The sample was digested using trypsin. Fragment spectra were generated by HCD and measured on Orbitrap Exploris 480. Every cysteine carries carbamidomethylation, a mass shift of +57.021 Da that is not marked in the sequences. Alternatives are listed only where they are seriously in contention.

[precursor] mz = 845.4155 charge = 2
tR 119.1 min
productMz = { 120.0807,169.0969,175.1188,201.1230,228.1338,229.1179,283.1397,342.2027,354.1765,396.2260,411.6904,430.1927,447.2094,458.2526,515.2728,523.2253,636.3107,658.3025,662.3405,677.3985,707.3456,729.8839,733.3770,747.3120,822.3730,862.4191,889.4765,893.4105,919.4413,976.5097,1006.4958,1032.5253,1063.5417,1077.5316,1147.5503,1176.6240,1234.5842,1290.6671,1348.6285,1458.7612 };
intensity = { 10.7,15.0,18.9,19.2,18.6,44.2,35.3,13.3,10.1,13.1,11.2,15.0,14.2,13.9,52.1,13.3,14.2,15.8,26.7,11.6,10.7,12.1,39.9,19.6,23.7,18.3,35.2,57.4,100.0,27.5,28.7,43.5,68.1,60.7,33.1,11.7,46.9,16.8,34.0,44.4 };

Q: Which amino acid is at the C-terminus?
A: Arginine [R].

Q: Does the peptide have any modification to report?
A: No, there is none to report.

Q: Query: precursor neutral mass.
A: It is 1688.816 Da, since (m/z − 1.00728) × 2 gives that value.

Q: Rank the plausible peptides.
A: IDLNSDLGEAFGPWR
Confidence in the match: confident
Other contenders: nothing close

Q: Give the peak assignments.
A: immonium F (120.0807), y1 (175.1188), a2 (201.1230), int LN (228.1338), b2 (229.1179), b3 (342.2027), int DLNS (430.1927), y3 (458.2526), y4 (515.2728), b6 (658.3025), y5 (662.3405), y6 (733.3770), y7 (862.4191), y8 (919.4413), y9 (1032.5253), y10 (1147.5503), y11 (1234.5842), y12 (1348.6285)
Looks chimeric with: HDAQALADALAPANLSSPDILFER, charge 3, m/z 845.77; its peaks: b5 (523.2253), b6 (636.3107), y5 (677.3985), b7 (707.3456), b8 (822.3730), y7 (889.4765), b9 (893.4105), y8 (976.5097), b10 (1006.4958), y9 (1063.5417), b11 (1077.5316), y10 (1176.6240), y11 (1290.6671), y13 (1458.7612)